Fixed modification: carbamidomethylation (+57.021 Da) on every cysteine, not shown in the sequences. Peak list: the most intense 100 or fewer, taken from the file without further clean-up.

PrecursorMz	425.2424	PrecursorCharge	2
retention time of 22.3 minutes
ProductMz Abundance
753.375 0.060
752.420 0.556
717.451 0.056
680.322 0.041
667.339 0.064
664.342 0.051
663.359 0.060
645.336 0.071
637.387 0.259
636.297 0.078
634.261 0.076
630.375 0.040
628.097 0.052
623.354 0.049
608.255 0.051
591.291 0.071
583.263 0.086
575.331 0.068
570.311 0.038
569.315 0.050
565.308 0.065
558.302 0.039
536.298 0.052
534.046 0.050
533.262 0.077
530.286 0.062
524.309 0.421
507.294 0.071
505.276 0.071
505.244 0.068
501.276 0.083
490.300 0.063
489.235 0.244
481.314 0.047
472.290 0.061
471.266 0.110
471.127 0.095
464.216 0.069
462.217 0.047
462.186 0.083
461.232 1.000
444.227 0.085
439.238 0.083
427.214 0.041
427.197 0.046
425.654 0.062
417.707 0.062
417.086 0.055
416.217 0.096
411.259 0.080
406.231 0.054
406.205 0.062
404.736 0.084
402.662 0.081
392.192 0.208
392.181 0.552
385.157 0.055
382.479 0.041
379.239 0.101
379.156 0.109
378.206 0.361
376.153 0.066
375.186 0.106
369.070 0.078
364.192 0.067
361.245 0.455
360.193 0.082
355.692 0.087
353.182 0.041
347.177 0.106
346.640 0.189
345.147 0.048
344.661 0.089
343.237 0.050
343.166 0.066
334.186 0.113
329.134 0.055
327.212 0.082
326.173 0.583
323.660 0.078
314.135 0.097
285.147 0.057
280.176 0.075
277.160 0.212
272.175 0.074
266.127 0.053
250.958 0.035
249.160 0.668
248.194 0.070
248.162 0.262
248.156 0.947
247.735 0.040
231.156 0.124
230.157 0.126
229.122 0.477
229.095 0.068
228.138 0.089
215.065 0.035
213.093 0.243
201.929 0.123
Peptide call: PDIYITK [98%]
Modifications: none
Chemical formula: C40H64N8O12
Calculated mass: 848.4644 Da
Error: +6.9 ppm
Matched intensity: 29%
Cleavages seen: 5 of 6
Peptide ends: one end was not made by the enzyme
Stretches of unproven order: T6-K7
Peak assignments: 248.162 [y2], 326.173 [b3], 343.237 [y3-H2O], 360.193 [internal-YIT-H2O], 361.245 [y3], 378.206 [internal-YIT], 392.181 [internal-DIY], 489.235 [b4], 524.309 [y4], 637.387 [y5], 752.420 [y6]

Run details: The digest was prepared with trypsin. Acquisition instrument: timsTOF Pro.